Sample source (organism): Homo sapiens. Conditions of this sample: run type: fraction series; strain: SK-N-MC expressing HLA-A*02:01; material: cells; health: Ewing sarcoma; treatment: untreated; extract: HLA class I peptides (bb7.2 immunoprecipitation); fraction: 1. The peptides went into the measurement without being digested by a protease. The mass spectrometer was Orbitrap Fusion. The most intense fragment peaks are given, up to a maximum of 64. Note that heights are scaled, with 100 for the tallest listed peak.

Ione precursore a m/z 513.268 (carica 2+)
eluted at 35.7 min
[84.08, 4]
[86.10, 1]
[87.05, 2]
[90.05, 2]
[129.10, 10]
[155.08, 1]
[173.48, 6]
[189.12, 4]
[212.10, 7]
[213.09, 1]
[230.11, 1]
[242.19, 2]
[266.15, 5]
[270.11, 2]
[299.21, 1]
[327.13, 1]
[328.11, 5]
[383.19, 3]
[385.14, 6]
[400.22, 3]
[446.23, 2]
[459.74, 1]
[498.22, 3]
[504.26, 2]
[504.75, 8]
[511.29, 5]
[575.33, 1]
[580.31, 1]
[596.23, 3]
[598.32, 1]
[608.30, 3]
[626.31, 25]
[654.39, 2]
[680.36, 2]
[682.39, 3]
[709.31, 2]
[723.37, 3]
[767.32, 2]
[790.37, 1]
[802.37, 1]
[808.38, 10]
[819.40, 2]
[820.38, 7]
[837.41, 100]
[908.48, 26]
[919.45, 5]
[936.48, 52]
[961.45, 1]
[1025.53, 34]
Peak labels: y1 +A = 90.05, y2 +V = 189.12, y4 +PN = 400.22, b2 +KL = 242.19, b3 +G = 299.21, b5 +PD = 511.29, b6 +D = 626.31, b7 +P = 723.37, b8 +N = 837.41, b9 +V = 936.48, y4-NH3 = 383.19, y5-NH3 = 498.22, y7-H2O = 709.31, y8-NH3 = 767.32, b6-H2O = 608.30, b8-H2O = 819.40, b8-NH3 = 820.38, b9-NH3 = 919.45, b9-H2O^2 = 459.74, a6 = 598.32, a9 = 908.48, parent-H2O^2 = 504.26, parent-NH3^2 = 504.75, parent = 1025.53, internal GP = 155.08, internal PN = 212.10, internal PD = 213.09, internal GPD = 270.11, internal DPN = 327.13, internal PDD = 328.11, internal GPDD = 385.14, K-NH3 immonium = 84.08, L/I immonium = 86.10, N immonium = 87.05
Candidate: KLGPDDPNVA (99%)
PTMs: none
Formula: C44H72N12O16
Matched intensity: 87%
Cleavages seen: 7 of 9
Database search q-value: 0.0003
Observed mass: 1024.521 Da